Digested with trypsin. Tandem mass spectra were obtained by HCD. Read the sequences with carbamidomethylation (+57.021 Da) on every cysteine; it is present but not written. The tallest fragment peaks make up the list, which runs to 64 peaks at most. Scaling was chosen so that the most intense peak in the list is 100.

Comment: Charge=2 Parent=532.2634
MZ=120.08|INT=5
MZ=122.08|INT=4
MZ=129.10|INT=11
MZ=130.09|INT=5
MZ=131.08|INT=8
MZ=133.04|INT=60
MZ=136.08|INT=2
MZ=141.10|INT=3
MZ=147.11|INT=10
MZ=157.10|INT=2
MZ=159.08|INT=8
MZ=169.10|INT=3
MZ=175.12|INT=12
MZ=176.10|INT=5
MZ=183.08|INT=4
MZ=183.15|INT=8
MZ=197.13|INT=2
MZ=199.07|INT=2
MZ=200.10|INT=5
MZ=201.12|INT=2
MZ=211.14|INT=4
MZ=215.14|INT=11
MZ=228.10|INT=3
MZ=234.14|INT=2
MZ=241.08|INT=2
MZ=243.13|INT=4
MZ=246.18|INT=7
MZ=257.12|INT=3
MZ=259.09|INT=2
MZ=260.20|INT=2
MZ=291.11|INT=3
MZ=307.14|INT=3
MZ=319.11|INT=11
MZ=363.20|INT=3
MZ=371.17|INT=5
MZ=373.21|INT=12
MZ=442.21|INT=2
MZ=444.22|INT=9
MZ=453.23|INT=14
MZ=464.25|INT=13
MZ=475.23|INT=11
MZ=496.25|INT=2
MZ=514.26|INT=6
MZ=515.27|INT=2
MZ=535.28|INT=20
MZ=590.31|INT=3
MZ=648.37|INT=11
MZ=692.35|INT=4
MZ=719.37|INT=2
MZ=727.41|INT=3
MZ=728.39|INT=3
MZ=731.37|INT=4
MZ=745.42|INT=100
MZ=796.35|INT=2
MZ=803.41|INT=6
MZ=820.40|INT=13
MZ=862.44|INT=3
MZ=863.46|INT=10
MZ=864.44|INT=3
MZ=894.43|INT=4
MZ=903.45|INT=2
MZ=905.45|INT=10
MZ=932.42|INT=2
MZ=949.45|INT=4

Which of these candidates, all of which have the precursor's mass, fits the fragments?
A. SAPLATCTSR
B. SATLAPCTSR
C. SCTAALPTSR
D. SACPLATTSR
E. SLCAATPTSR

Answer D: SACPLATTSR. Matched ions (b and y): 5 for A, 6 for B, 2 for C, 11 for D and 3 for E.

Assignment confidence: 99%
Peak labels:
131.08 → a2
133.04 → imm C(cam)
159.08 → b2
175.12 → y1
183.15 → int PL-CO
211.14 → int PL
291.11 → a3
319.11 → b3
363.20 → y3
371.17 → int CPL
373.21 → y7++
442.21 → int ACPL
444.22 → y8-H2O++
453.23 → y8++
464.25 → y4
535.28 → y5
648.37 → y6
727.41 → y7-H2O
728.39 → y7-NH3
745.42 → y7
905.45 → y8